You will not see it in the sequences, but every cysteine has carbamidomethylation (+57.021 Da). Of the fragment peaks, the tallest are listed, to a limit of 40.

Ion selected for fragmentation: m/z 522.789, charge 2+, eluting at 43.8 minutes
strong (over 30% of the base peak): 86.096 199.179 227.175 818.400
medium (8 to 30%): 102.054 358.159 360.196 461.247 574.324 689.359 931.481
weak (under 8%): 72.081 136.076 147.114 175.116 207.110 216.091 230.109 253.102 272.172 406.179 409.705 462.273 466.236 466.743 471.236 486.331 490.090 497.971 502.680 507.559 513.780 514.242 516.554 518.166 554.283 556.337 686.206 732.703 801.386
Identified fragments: 86.096 (immonium L/I), 102.054 (immonium E), 175.116 (y1), 199.179 (a2), 227.175 (b2), 358.159 (int. LED), 360.196 (y3), 409.705 (y7++), 461.247 (y4), 471.236 (b4), 513.780 (precursor-H2O++), 574.324 (y5), 689.359 (y6), 801.386 (y7-NH3), 818.400 (y7), 931.481 (y8)
Proposed sequence: ILEDLTGQR (99%)
Formula: C44H77N13O16 | Calculated mass: 1043.5611 Da | Bonds covered: 7 of 8 | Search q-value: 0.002 | Residues the ladder does not order: G7-Q8

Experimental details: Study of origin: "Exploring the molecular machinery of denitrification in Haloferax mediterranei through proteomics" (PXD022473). The origin of the sample is Haloferax mediterranei ATCC 33500. Experimental condition: strain: R-4 (ATCC 33500); material: membrane fraction (detergent micelles); genotype: wild type; treatment: anaerobic with 50 mM nitrate (denitrifying); time: 6 days anaerobic incubation; medium: 20% salt water with 0.5% yeast extract; extract: Triton X-100 solubilised membrane proteins; method: reversed-phase peptide LC, positive ESI QTOF, Auto MS/MS. The protease used was trypsin. Fragmentation type: CID.